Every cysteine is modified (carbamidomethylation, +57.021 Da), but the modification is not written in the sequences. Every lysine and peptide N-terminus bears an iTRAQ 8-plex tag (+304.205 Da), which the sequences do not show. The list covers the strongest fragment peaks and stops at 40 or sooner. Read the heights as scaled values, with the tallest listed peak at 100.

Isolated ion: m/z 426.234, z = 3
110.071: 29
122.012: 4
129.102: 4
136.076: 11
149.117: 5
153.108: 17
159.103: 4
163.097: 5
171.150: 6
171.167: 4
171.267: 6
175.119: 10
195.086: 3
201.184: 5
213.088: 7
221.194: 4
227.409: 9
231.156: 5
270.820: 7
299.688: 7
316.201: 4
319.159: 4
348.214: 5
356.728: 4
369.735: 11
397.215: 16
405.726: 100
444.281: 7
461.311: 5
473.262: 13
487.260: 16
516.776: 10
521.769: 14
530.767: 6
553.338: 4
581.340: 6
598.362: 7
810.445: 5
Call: RHPDYSVV, 0.95
Modified residues: only the fixed ones; Formula: C50[13C]7H89N16[15N]O16; Theoretical neutral mass: 1275.6878 Da; Backbone bonds with an ion: 5 of 7; Protein: Albumin (ALB, P02768); Organism: Homo sapiens; Observed mass: 1275.680 Da; Termini: one end was not made by the enzyme
Annotation: 110.07 immonium H, 136.08 immonium Y, 231.16 b1^2, 299.69 b2^2, 348.21 b3^2, 397.22 b4-NH3^2, 405.73 b4^2, 461.31 b1, 487.26 b5^2, 521.77 b6-H2O^2, 581.34 b2-NH3, 598.36 b2, 810.45 b4

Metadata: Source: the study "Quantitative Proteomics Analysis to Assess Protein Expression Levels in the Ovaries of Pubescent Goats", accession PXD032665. Species of origin: Capra hircus. The proteins had been digested by trypsin. Measurements were performed with Q Exactive HF as the instrument.